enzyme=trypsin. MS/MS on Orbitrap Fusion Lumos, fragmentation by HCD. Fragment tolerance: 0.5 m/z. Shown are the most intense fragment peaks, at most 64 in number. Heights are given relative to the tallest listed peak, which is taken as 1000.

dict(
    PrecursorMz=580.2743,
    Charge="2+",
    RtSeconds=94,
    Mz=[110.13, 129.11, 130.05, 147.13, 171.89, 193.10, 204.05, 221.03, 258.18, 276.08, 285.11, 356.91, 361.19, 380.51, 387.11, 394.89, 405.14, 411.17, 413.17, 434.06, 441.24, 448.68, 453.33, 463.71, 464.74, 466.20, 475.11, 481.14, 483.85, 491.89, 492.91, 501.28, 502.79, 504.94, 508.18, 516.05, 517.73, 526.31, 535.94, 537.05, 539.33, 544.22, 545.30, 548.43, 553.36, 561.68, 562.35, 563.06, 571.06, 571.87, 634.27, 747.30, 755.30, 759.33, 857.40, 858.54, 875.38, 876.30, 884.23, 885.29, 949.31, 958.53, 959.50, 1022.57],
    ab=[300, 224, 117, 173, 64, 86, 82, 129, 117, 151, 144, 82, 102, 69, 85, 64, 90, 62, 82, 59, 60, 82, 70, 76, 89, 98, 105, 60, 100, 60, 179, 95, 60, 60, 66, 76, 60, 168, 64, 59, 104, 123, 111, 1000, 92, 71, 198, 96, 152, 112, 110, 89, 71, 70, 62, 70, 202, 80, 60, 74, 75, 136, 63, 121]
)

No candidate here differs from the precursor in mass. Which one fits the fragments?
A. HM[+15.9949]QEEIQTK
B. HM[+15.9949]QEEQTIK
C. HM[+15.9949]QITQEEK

It is C, HM[+15.9949]QITQEEK. Matched b and y fragment ions: 6 for A, 7 for B and 12 for C.

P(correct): 99%
Marked peaks: 147.13 y1 +K, 276.08 y2 +E, 405.14 y3 +E, 634.27 y5 +TQ, 747.30 y6 +I, 875.38 y7 +Q, 1022.57 y8 +M[+15.9949], 285.11 b2 +HM[+15.9949], 413.17 b3 +Q, 526.31 b4 +I, 755.30 b6 +TQ, 884.23 b7 +E, 129.11 y1-H2O, 387.11 y3-H2O, 857.40 y7-H2O, 858.54 y7-NH3, 508.18 b4-H2O, 258.18 y2-H2O or y4-H2O++, 876.30 y7 13C